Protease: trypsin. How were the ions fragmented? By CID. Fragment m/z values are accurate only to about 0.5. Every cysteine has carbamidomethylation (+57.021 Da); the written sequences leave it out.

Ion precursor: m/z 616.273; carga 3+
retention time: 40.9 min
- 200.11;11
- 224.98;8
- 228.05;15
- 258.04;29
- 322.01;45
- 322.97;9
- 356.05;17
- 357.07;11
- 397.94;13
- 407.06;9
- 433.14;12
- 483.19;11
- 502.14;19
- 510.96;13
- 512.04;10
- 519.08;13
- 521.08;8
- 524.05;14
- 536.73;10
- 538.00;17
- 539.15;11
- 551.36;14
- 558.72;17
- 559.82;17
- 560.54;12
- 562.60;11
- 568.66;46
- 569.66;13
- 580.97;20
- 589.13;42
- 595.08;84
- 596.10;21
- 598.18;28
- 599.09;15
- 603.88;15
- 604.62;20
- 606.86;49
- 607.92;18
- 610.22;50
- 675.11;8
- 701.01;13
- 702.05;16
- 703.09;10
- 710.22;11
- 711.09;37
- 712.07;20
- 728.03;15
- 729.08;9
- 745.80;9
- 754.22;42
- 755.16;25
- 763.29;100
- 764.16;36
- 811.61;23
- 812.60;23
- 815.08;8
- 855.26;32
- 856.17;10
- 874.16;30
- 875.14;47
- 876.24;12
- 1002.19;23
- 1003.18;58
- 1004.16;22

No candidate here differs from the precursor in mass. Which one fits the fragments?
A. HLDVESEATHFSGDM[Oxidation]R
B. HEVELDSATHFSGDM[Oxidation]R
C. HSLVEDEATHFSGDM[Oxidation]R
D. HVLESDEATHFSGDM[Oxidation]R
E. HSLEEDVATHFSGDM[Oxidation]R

Answer: E, HSLEEDVATHFSGDM[Oxidation]R.

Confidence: 0.99
Fragment matches:
  224.98 b2
  322.01 y2
  356.05 b6(2+)
  519.08 y9(2+)
  568.66 y10(2+)
  580.97 y5
  610.22 prec-H2O(3+)
  710.22 y6-H2O
  711.09 b6
  712.07 b6 13C
  728.03 y6
  754.22 b14-H2O(2+)
  763.29 b14(2+)
  811.61 y14(2+)
  855.26 y15(2+)